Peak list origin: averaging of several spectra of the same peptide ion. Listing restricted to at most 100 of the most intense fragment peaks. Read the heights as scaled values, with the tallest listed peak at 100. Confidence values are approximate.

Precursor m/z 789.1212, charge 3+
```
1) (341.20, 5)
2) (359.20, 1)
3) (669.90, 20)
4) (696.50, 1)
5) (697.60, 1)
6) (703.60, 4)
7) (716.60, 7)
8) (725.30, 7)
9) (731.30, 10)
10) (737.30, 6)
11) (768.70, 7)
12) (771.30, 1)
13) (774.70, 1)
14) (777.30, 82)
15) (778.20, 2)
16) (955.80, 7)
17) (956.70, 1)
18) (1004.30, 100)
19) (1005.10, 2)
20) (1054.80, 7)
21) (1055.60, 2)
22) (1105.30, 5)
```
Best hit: GVTTPPPLEVISIDHLPTLLPR, highly likely
Calculated mass: 2364.3417 Da | Source protein: Saccharopine dehydrogenase [NAD(+), L-lysine-forming] (lys3, Q09694) | Protein positions: 307-328 | Order not shown by the fragments: G1-V2, P6-L16, P17-R22
Labelled peaks:
  1004.30 y18++
  669.90 y18+++
  731.30 y20-H2O+++
  1054.80 y19++
  955.80 y17++
  1105.30 y20++
  341.20 b4-H2O
  703.60 y19+++
  696.50 y6
  359.20 b4

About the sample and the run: The sample analysed here came from Schizosaccharomyces pombe. Method used for fragmentation: CID. Fragments were measured at unit resolution, so match them within 0.5 m/z.